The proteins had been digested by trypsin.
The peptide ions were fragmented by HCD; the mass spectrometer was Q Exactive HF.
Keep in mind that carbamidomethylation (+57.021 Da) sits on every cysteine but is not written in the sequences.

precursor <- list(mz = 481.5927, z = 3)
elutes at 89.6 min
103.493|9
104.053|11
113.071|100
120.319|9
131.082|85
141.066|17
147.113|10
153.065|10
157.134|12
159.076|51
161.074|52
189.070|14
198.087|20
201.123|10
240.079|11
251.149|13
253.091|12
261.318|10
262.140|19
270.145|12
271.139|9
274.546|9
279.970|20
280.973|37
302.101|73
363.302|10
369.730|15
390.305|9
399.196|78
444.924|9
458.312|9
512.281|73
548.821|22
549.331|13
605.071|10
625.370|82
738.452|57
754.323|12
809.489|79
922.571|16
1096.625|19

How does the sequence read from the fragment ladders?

The 3+ precursor ion, m/z 481.5927, has neutral mass 1441.756 Da.

Take water plus a proton (19.018) as the start and read the y series from the C-terminus:
y1 147.113: +128.095 = K
y2 262.140: +115.027 = D
y3 399.196: +137.056 = H
y4 512.281: +113.085 = L/I
y5 625.370: +113.089 = L/I
y6 738.452: +113.082 = L/I
y7 809.489: +71.037 = A
y8 922.571: +113.082 = L/I
y10 1096.625: +174.054 = tentatively S + S
Final y -> MH+: 346.14 = a gap, not read here

That gives <346.14><174.054>LALLLHDK; these steps do not settle the rest. Leu and Ile weigh the same, so both are written L.

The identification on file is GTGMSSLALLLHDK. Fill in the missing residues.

Gap 346.14 -> GTGM (346.131)
Gap 174.054 -> SS (174.064)
Peptide mass: 1441.760 Da (calculated).

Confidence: 0.99
Fragment matches:
| m/z | ion |
|---|---|
| 131.082 | a2 |
| 625.370 | y5 |
| 809.489 | y7 |
| 399.196 | y3 |
| 512.281 | y4 |
| 738.452 | y6 |
| 161.074 | int GM-CO |
| 159.076 | b2 |
| 548.821 | y10^2+ |
| 198.087 | b3-H2O |
| 1096.625 | y10 |
| 262.140 | y2 |
| 141.066 | b2-H2O |
| 922.571 | y8 |
| 369.730 | y6^2+ |
| 189.070 | int GM |
| 251.149 | int LH |
| 253.091 | int HD |
| 104.053 | immonium M |
| 147.113 | y1 |
| 201.123 | int SL |